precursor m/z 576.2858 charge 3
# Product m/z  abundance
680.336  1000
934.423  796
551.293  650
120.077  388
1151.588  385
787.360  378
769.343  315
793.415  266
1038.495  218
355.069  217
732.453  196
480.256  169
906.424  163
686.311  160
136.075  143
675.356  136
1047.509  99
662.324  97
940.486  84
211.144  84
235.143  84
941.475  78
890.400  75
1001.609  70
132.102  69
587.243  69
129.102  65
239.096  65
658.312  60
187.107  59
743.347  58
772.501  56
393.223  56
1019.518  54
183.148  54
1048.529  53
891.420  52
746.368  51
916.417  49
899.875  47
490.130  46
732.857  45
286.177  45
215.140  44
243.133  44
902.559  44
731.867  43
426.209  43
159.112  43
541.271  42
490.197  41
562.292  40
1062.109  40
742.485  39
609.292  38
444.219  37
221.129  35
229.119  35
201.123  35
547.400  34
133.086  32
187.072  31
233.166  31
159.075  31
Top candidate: DADREVTFLEASRFA
Match probability: 99%
Lower-ranked matches: none
Precursor error: +1.9 ppm
Share of listed intensity explained: 57%
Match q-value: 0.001
From protein: Ras-related protein Rab-4A (RAB4A, P20338)
Protein's organism: Homo sapiens
Assignments:
393.22  y3
480.26  y4
551.29  y5
680.34  y6
793.42  y7
940.49  y8
187.07  b2
587.24  b5
686.31  b6
787.36  b7
934.42  b8
1047.51  b9
662.32  y6-H2O
562.29  y10-NH3²⁺
769.34  b7-H2O
916.42  b8-H2O
159.08  a2
658.31  a6
1019.52  a9
201.12  internal VT
215.14  internal LE-CO
229.12  internal EV
243.13  internal LE
444.22  internal EASR

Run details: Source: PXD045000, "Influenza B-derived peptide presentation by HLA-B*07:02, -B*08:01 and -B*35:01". This one is from Homo sapiens. Conditions of this sample: strain: C1R.B*07:02; material: B-lymphoblastoid cells; genotype: transfected with HLA-B*07:02; treatment: uninfected; extract: HLA class I peptides immunopurified with W6/32 antibody; fraction: pool 5. The experiment did not involve protease digestion of the sample. The peptides were measured on Q Exactive.